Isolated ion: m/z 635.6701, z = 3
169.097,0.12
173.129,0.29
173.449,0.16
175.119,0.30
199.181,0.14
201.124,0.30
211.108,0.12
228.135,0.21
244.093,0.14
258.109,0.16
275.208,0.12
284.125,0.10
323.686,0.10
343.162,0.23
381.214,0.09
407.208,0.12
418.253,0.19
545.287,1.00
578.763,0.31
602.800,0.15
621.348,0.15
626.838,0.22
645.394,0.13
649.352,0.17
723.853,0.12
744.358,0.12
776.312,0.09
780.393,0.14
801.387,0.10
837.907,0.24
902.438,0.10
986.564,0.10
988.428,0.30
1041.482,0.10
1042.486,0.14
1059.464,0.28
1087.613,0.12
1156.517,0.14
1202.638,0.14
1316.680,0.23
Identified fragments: a2 173.129, b2 201.124, y2 275.208, y5 645.394, y8 986.564, y9 1087.613, y10 1202.638, y11 1316.680
Likeliest peptide: ISSTSLNDTNNLEQLKK
Chance of being right: 90%
Mods: none | Calculated monoisotopic mass: 1903.9851 Da | Error: +1.8 ppm | Bonds covered: 7 of 16 | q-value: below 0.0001 | From protein: Oxidoreductase, aldo/keto reductase family protein (HMPREF0397_1947, D5RFG2) | Protein positions: 69-85 | Organism: Fusobacterium nucleatum | Neutral mass: 1903.988 Da | Residues the ladder does not order: I1-S2, S3-L6, N10-L12, E13-L15

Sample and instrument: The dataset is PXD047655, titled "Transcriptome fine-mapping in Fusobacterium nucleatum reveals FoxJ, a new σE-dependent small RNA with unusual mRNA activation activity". Organism: Fusobacterium nucleatum subsp. nucleatum ATCC 23726. Conditions of this sample: strain: ATCC 23726; material: cells; genome: NZ_CP028109.1. Protease for the digest: trypsin. Instrument = Orbitrap Fusion; fragmentation = HCD.